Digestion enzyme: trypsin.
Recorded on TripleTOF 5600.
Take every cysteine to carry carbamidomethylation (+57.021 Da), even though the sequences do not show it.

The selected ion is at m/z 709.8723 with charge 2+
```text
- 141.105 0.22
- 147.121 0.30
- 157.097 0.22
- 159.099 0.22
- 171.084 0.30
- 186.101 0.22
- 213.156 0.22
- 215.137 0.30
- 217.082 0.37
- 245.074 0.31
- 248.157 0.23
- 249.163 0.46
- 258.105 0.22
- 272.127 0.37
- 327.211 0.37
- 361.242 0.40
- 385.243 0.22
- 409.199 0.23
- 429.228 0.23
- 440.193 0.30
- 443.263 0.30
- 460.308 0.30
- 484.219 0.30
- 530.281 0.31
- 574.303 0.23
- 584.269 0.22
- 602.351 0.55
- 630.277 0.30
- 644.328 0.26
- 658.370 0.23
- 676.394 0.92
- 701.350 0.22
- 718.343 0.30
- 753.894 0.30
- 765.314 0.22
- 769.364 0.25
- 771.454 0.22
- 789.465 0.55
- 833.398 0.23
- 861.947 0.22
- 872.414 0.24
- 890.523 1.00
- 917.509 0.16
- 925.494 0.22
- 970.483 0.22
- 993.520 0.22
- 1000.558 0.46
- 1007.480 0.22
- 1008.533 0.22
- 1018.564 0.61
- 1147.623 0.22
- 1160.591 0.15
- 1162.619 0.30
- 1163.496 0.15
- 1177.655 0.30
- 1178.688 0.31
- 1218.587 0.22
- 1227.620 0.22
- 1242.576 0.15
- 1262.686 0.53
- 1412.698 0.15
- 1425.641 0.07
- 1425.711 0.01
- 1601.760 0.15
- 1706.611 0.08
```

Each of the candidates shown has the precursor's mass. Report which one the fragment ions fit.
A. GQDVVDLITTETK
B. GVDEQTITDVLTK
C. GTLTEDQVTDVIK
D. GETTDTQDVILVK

B, sequence GVDEQTITDVLTK. Looking at matched b and y ions, we get 1 for A, 12 for B, 2 for C and 0 for D.

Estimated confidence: near certain, 99%
What each peak is: {"248.157": "y2", "361.242": "y3", "460.308": "y4", "676.394": "y6", "789.465": "y7", "890.523": "y8", "1018.564": "y9", "1147.623": "y10", "574.303": "y10^2+", "157.097": "b2", "272.127": "b3", "630.277": "b6", "658.370": "y6-H2O", "771.454": "y7-H2O", "1000.558": "y9-H2O", "701.350": "prec-NH3^2+"}